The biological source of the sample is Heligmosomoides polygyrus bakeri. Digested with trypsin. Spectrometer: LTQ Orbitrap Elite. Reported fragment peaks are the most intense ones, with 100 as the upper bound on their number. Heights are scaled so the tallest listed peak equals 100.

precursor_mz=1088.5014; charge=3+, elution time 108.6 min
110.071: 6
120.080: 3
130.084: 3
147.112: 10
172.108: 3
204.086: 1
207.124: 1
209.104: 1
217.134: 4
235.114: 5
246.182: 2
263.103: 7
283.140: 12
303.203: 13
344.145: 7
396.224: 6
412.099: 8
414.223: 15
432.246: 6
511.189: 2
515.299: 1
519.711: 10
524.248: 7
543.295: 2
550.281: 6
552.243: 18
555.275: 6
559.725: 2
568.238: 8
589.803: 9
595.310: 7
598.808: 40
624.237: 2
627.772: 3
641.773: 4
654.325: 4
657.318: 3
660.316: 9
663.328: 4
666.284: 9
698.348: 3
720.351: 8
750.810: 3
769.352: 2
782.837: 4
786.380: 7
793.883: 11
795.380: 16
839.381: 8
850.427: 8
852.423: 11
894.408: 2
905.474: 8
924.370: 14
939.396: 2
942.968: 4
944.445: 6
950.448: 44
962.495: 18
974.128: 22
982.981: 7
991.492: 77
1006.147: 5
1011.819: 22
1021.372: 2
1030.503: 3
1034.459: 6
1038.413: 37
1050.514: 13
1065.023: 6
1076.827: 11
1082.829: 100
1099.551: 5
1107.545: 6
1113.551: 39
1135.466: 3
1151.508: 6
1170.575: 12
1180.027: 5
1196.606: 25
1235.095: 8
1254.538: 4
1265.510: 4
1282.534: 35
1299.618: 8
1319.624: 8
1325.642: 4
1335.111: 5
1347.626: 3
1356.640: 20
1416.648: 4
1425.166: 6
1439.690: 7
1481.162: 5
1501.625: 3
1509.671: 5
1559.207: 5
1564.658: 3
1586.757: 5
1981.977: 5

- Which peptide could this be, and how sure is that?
  1) DDIAHNEENPFPGQLFNEPHGPNVYEGVK (confidence 99%)

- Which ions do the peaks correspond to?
  * 110.07 = H immonium
* 120.08 = F immonium
* 147.11 = y(1)
* 209.10 = internal-AH
* 246.18 = y(2)
* 283.14 = internal-PGQ
* 303.20 = y(3)
* 344.15 = b(3)
* 396.22 = internal-PGQL
* 432.25 = y(4)
* 519.71 = b(9)^2
* 524.25 = a(5)
* 543.30 = internal-PGQLF
* 550.28 = y(10)^2
* 552.24 = b(5)
* 559.73 = b(10)-NH3^2
* 568.24 = b(10)^2
* 589.80 = y(11)-H2O^2
* 595.31 = y(5)
* 598.81 = y(11)^2
* 641.77 = b(11)^2
* 654.33 = y(12)-H2O^2
* 663.33 = y(12)^2
* 666.28 = b(6)
* 720.35 = y(13)^2
* 782.84 = b(14)^2
* 793.88 = y(14)^2
* 839.38 = b(15)^2
* 850.43 = y(15)^2
* 905.47 = y(8)
* 924.37 = b(8)
* 942.97 = y(17)^2
* 962.50 = y(9)
* 974.13 = y(26)^3
* 982.98 = y(18)-NH3^2
* 991.49 = y(18)^2
* 1011.82 = y(27)^3
* 1034.46 = b(18)^2
* 1038.41 = b(9)
* 1065.02 = y(19)^2
* 1082.83 = precursor-NH3^3
* 1099.55 = y(10)
* 1113.55 = y(20)^2
* 1135.47 = b(10)
* 1151.51 = b(20)^2
* 1170.58 = y(21)^2
* 1180.03 = b(21)^2
* 1196.61 = y(11)
* 1235.10 = y(22)^2
* 1254.54 = a(11)
* 1265.51 = b(11)-NH3
* 1282.53 = b(11)
* 1299.62 = y(23)^2
* 1325.64 = y(12)
* 1335.11 = b(24)^2
* 1347.63 = y(24)-H2O^2
* 1356.64 = y(24)^2
* 1416.65 = b(25)^2
* 1425.17 = y(25)^2
* 1439.69 = y(13)
* 1481.16 = b(26)^2
* 1509.67 = b(27)^2
* 1559.21 = b(28)^2
* 1564.66 = b(14)
* 1586.76 = y(14)
* 1981.98 = y(18)